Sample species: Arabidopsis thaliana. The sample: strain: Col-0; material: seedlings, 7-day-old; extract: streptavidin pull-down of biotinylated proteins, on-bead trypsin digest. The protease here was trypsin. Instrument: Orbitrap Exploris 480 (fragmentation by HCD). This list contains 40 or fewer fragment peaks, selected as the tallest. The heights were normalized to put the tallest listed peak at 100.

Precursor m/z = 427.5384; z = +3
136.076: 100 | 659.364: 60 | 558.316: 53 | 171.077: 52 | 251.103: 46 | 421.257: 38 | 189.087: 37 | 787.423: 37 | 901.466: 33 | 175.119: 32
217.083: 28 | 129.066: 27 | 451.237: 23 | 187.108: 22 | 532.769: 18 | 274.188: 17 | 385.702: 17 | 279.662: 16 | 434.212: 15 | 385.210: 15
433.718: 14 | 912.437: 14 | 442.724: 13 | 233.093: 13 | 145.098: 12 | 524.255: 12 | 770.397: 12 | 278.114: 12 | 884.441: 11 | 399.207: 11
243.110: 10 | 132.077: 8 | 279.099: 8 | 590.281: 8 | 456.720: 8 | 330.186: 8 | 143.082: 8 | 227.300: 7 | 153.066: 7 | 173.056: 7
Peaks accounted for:
175.119  y1
274.188  y2
421.257  y3
558.316  y4
279.662  y4++
659.364  y5
330.186  y5++
787.423  y6
901.466  y7
451.237  y7++
532.769  y8++
590.281  y9++
217.083  b2
770.397  y6-NH3
385.210  y6-H2O++
385.702  y6-NH3++
884.441  y7-NH3
442.724  y7-NH3++
524.255  y8-NH3++
189.087  a2
243.110  NQ internal
251.103  DY-CO internal
278.114  YN internal
279.099  DY internal
136.076  imm. Y
Candidate: TDYNQTHFVR
Est. probability: 99%
Modified residues: none
Chemical formula: C56H81N17O18
Theoretical neutral mass: 1279.5945 Da
Error: -0.9 ppm
Share of listed intensity explained: 75%
Bond coverage: 9 of 9
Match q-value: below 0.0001
Source protein: Magnesium-protoporphyrin IX monomethyl ester [oxidative] cyclase, chloroplastic (CRD1, Q9M591)
Neutral mass: 1279.593 Da